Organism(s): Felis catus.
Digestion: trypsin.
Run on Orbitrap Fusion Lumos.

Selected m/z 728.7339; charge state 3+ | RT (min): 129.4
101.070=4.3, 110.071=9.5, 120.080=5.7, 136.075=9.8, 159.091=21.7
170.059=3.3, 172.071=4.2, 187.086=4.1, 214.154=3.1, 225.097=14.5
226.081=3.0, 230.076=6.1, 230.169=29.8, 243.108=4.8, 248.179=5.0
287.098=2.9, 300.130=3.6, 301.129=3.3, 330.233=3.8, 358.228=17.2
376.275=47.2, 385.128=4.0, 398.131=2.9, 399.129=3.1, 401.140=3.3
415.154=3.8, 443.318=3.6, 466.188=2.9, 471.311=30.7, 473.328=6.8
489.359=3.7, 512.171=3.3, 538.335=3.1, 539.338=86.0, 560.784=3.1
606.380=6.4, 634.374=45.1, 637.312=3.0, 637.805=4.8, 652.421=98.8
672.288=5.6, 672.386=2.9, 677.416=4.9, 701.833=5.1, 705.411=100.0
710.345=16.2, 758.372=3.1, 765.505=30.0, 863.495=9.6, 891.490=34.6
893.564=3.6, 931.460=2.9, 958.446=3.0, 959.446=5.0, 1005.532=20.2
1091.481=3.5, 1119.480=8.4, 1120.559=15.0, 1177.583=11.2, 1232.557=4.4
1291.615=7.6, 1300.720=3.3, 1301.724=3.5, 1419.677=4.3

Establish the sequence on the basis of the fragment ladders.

Precursor m/z = 728.7339, charge = 3+, neutral mass = 2183.180 Da.

y ladder (C-terminus first), start = water + proton (19.018):
y1 376.275: +357.257 = K(+229.16)
y2 539.338: +163.063 = Y
y3 652.421: +113.083 = L/I
y4 765.505: +113.084 = L/I
y5 893.564: +128.059 = Q
Difference between MH+ and the last y ion: 1290.62 = a gap, not read here

b ions, from the N-terminus, starting at a proton (1.007):
b1 358.228: +357.221 = Q with the terminal +229.16
b2 471.311: +113.083 = L/I
b3 634.374: +163.063 = Y
b4 705.411: +71.037 = A
b5 891.490: +186.079 = W
b6 1005.532: +114.042 = N
b7 1120.559: +115.027 = D
b8 1177.583: +57.024 = G
b9 1291.615: +114.032 = N
b10 1419.677: +128.062 = Q

With a calculated mass of 2183.178 Da, [+229.1629]-QLYAWNDGNQIIYK[+229.1629] is the matched peptide. The mass differences alone cannot distinguish L from I.

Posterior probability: 99%
Identified fragments: 101.070 is imm(Q); 136.075 is imm(Y); 159.091 is imm(W); 172.071 is internal GN; 230.076 is internal ND; 230.169 is whole tag; 243.108 is internal NQ; 287.098 is internal NDG; 300.130 is internal GNQ; 301.129 is internal WN; 330.233 is a1; 358.228 is b1; 376.275 is y1; 401.140 is internal NDGN; 415.154 is internal DGNQ; 443.318 is a2; 471.311 is b2; 539.338 is y2; 606.380 is a3; 634.374 is b3; 652.421 is y3; 677.416 is a4; 705.411 is b4; 765.505 is y4; 863.495 is a5; 891.490 is b5; 893.564 is y5; 1005.532 is b6; 1120.559 is b7; 1177.583 is b8; 1291.615 is b9; 1419.677 is b10